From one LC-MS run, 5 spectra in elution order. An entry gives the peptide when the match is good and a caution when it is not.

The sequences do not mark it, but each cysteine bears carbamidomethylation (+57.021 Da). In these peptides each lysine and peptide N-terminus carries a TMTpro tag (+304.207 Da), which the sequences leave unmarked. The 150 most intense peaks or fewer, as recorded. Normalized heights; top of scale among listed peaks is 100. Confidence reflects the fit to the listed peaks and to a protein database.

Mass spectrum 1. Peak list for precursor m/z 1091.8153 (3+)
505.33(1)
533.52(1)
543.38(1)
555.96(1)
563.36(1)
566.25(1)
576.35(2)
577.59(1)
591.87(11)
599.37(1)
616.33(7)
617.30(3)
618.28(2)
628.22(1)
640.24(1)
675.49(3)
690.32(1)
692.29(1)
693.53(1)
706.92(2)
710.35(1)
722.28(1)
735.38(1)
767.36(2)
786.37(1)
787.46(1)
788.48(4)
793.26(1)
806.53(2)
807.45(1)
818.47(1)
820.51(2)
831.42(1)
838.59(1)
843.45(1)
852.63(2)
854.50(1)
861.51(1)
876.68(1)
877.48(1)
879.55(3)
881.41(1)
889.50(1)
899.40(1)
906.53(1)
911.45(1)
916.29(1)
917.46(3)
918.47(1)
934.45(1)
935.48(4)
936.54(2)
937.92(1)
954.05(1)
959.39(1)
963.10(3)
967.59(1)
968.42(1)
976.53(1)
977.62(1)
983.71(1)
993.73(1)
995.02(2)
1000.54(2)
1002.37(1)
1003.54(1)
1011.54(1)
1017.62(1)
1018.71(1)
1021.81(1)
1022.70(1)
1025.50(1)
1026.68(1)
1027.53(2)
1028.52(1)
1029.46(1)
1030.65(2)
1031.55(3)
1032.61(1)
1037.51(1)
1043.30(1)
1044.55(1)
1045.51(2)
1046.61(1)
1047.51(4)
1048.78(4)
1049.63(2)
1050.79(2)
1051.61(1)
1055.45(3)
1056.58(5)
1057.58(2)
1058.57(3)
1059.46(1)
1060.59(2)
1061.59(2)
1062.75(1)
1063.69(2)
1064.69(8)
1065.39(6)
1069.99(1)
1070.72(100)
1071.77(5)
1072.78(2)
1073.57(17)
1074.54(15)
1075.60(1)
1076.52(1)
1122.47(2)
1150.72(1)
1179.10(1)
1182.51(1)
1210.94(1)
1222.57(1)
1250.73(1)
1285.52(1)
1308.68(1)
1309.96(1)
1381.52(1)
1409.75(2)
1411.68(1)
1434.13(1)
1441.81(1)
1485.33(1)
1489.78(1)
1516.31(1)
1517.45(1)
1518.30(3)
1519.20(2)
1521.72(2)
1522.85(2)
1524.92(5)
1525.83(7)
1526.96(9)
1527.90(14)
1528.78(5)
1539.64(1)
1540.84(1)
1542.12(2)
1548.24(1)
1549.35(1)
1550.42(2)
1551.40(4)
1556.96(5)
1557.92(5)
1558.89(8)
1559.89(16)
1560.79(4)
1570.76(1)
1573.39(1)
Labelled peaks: y13 = 1065.39; y14 = 1122.47; b9^2+ = 591.87; b18^2+ = 995.02; b31^2+ = 1521.72; b32^2+ = 1550.42; y13-18 = 1047.51; b6-18 = 806.53; b6-18 isotope = 807.45
What it could be: {"SGNFGGSRN[Deamidated]M[Oxidation]GGPYGGGNYGPGGSGGSGGYGGR": "tentative, 50%", "SGNFGGSRN[Deamidated]MGGP[Oxidation]YGGGNYGPGGSGGSGGYGGR": "speculative, 15%", "SGN[Deamidated]FGGSRNM[Oxidation]GGPYGGGNYGPGGSGGSGGYGGR": "speculative, 15%", "SGNFGGSR[Deamidated]NM[Oxidation]GGPYGGGNYGPGGSGGSGGYGGR": "speculative, 5%"}
Positional isomers that this scan does not fully resolve.
Protein: Heterogeneous nuclear ribonucleoproteins A2/B1 (HNRNPA2B1, P22626)
Protein's organism: Homo sapiens

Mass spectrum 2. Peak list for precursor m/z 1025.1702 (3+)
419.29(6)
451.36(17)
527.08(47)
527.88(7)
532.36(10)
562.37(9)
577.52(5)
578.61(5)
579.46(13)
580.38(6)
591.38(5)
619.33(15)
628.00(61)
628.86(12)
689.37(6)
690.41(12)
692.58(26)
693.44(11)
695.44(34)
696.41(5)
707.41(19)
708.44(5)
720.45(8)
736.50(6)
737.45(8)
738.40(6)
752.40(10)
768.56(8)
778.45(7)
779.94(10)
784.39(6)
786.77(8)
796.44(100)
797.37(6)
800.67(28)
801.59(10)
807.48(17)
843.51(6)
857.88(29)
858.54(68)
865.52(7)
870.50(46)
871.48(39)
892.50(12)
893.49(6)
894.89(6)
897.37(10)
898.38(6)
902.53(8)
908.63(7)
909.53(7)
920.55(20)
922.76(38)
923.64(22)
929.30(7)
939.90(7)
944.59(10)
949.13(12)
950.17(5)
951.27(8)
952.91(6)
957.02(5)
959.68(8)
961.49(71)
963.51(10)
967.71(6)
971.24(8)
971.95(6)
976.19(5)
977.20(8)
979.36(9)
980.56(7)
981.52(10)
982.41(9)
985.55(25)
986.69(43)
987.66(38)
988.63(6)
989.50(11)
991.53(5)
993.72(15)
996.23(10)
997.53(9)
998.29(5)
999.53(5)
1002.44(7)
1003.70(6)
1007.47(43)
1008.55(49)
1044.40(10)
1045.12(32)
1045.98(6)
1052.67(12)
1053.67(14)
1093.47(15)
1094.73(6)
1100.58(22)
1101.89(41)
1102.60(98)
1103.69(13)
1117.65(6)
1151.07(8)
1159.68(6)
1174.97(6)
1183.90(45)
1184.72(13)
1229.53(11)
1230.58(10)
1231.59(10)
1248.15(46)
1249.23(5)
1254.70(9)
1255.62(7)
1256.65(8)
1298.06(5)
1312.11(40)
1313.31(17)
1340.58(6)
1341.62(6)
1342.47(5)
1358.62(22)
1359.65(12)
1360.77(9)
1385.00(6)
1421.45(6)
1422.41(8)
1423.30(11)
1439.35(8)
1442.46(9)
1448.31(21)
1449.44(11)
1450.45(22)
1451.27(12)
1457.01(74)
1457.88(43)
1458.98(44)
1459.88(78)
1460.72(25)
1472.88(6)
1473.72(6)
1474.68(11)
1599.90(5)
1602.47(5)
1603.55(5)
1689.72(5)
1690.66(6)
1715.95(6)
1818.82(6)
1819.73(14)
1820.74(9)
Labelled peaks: y1 = 451.36; y2 = 579.46; y3 = 707.41; y4 = 870.50; y5 = 985.55; y6 = 1100.58; y7 = 1229.53; y8 = 1358.62; y11 = 1689.72; y12 = 1818.82; b4 = 1052.67; b4^2+ = 527.08; b6 = 1254.70; b6^2+ = 628.00; b7^2+ = 692.58; b9 = 1599.90; b9^2+ = 800.67; b10^2+ = 857.88; b11^2+ = 922.76; b12^2+ = 986.69; b13^2+ = 1044.40; b14^2+ = 1101.89; b15^2+ = 1183.90; y2-17 = 562.37; y3-17 = 690.41; y8-18 = 1340.58; b2-17 = 807.48; b3-17 = 920.55; a2 = 796.44; y2 isotope = 580.38; y3 isotope = 708.44; y7 isotope = 1230.58; b6 isotope = 1255.62; y8 isotope = 1359.65; y11 isotope = 1690.66
What it could be: {"KSLDSDESEDEEDDYQQK selected as M+1": "firm, 99%"}
Protein: 28 kDa heat- and acid-stable phosphoprotein (PDAP1, Q13442)
Protein's organism: Homo sapiens

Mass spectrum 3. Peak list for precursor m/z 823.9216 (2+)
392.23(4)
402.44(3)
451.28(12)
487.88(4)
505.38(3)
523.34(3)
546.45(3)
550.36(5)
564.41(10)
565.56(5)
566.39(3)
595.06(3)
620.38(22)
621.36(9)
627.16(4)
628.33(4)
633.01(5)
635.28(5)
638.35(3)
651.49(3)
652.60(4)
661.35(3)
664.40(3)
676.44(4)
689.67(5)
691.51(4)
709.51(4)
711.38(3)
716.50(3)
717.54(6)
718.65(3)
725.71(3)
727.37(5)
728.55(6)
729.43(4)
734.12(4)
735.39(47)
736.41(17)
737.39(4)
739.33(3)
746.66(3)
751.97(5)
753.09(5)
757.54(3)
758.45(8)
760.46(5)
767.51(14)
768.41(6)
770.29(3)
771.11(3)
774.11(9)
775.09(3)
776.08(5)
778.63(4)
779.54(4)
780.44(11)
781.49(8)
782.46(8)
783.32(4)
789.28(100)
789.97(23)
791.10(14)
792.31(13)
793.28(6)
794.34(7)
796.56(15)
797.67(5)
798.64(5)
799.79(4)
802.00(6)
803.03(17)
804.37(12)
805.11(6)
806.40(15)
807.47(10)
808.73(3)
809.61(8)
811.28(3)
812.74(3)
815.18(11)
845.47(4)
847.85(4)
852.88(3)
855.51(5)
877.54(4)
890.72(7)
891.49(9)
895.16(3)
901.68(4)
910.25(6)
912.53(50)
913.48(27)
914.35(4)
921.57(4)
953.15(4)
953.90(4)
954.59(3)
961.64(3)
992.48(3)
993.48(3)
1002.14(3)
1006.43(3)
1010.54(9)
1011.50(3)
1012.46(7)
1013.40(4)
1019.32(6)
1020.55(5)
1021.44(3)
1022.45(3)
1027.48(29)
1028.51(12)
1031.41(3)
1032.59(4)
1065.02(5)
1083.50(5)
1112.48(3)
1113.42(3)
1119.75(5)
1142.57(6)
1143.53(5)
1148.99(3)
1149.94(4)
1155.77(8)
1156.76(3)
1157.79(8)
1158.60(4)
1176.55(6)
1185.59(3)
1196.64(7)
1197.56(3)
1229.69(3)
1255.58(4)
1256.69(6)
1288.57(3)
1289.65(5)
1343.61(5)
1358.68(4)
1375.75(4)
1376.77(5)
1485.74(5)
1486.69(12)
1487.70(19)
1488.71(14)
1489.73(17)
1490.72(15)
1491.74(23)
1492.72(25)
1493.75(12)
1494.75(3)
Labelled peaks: y5 = 635.28; y7 = 855.51; y8 = 912.53; y9 = 1027.48; y10 = 1142.57; y11 = 1255.58; b1 = 392.23; b2 = 505.38; b3 = 620.38; b4 = 735.39; b7 = 1012.46; b9 = 1288.57; b10 = 1375.75; y6-18 = 780.44; y9-17 = 1010.54; b10-17 = 1358.68; prec-18^2+ = 815.18; b3 isotope = 621.36; b4 isotope = 736.41; y8 isotope = 913.48; y9-17 isotope = 1011.50; b7 isotope = 1013.40; y9 isotope = 1028.51; y10 isotope = 1143.53
What it could be: {"SLDN[Deamidated]GGYYISPR": "firm, 99%"}
Precursor error: +0.9 ppm
Protein: Tyrosine-protein kinase Lyn (LYN, P07948)
Protein's organism: Homo sapiens

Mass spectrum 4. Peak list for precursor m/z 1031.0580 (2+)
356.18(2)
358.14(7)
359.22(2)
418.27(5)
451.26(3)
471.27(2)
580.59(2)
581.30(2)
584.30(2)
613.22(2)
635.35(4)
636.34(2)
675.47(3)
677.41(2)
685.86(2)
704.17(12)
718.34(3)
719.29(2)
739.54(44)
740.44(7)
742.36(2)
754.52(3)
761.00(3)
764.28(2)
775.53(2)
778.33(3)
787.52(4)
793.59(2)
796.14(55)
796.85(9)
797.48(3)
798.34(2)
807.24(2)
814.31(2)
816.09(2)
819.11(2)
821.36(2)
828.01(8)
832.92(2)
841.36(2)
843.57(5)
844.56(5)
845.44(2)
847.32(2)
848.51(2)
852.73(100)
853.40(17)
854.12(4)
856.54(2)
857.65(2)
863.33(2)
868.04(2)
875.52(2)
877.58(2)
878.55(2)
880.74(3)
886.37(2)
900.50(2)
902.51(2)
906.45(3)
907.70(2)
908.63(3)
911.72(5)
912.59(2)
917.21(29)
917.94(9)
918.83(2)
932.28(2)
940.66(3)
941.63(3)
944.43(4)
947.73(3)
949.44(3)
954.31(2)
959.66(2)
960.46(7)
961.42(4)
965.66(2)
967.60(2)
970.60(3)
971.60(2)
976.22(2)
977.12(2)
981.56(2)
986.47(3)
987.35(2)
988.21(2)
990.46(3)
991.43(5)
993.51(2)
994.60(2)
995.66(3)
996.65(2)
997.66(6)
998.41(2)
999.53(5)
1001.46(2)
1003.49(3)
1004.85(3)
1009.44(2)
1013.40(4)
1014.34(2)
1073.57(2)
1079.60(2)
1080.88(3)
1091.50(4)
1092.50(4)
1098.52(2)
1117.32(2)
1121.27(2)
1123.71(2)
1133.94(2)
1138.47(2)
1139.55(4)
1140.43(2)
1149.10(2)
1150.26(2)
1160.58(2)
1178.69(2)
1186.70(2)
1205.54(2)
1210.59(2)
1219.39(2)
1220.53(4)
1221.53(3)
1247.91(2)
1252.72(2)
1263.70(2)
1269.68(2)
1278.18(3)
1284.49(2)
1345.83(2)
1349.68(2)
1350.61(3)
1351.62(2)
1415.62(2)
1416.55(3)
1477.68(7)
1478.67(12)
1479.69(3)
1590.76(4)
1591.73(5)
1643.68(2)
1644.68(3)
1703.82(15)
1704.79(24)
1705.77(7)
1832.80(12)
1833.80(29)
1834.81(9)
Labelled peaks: y3 = 358.14; y5 = 584.30; y9 = 970.60; b1 = 418.27; b5 = 843.57; b6 = 944.43; b7 = 1091.50; b8 = 1220.53; b9 = 1349.68; b11 = 1477.68; b12 = 1590.76; b13 = 1703.82; b14 = 1832.80; y3 isotope = 359.22; y9 isotope = 971.60; b8 isotope = 1221.53
What it could be: {"LPDNVTFEEGALIEPL": "good, 90%"}
Precursor error: +0.6 ppm
Protein: Sorbitol dehydrogenase (SORD, Q00796)
Protein's organism: Homo sapiens

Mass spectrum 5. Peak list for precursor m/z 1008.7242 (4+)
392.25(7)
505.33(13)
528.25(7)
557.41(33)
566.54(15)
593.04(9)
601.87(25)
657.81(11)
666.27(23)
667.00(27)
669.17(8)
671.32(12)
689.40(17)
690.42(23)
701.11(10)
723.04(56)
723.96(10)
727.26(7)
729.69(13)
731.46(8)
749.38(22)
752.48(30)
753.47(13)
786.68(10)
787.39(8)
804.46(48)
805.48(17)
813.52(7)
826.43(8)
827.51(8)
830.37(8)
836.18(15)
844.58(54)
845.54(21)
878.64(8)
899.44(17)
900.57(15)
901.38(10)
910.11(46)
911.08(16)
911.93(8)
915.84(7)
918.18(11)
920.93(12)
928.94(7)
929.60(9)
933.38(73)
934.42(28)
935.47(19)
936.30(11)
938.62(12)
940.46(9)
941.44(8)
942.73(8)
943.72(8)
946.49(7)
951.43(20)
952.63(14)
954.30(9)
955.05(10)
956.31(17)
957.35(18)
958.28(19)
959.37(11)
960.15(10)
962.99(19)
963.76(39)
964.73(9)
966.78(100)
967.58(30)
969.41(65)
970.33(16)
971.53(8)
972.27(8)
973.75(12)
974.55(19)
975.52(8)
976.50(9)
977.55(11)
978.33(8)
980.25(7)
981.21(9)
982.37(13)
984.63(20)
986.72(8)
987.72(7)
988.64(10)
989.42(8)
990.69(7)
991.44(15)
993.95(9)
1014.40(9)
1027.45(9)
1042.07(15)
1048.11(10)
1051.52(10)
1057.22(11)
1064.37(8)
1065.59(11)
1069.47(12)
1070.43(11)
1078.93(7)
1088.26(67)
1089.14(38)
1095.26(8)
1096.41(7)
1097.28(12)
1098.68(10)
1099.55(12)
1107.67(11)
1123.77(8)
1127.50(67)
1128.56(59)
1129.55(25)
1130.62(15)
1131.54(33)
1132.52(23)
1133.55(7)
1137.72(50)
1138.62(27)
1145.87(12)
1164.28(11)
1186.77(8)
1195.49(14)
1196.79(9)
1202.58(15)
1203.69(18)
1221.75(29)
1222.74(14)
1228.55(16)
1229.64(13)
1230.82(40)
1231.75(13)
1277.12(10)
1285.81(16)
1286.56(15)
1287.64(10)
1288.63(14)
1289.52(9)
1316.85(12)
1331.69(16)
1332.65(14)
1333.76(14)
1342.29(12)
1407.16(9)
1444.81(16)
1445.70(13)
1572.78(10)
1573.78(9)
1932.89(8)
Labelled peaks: b1 = 392.25; b2 = 505.33; b4 = 690.42; b5 = 804.46; b8 = 1131.54; b9 = 1202.58; b10 = 1331.69; b11 = 1444.81; b11^2+ = 723.04; b13^2+ = 844.58; b14^2+ = 910.11; b15^2+ = 966.78; b17^2+ = 1088.26; b18^2+ = 1137.72; b20^2+ = 1230.82; b22^2+ = 1316.85; b7-18 = 984.63; y14 or b12 = 1572.78; b5 isotope = 805.48; b8 isotope = 1132.52; b10 isotope = 1332.65; b11 isotope = 1445.70
What it could be: {"SLGQNPTEAELQDMINEVDADGNGTIDFP[Oxidation]EFLTM": "fair, 75%", "SLGQNPTEAELQDMINEVDADGNGTIDFPEFLTM[Oxidation]": "speculative, 10%"}
Positional isomers that this scan does not fully resolve.
Protein: Calmodulin-1 (CALM1, P0DP23)
Protein's organism: Homo sapiens

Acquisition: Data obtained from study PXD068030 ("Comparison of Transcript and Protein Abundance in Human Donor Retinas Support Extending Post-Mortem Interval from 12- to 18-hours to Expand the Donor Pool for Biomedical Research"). Sample source (organism): Homo sapiens. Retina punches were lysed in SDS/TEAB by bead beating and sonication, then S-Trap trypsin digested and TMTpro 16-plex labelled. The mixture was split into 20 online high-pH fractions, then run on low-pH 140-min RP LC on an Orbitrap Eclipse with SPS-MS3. The sample: material: retina (macular punch inferior to fovea); mixed in multiplex: post-mortem interval 12 h and 18 h, 7 donors; fraction: high pH fraction 21% acetonitrile. Cleavage enzyme: trypsin. The measurements used Orbitrap Eclipse as the mass spectrometer and CID for fragmentation. Expect fragment mass errors of up to 0.5 m/z.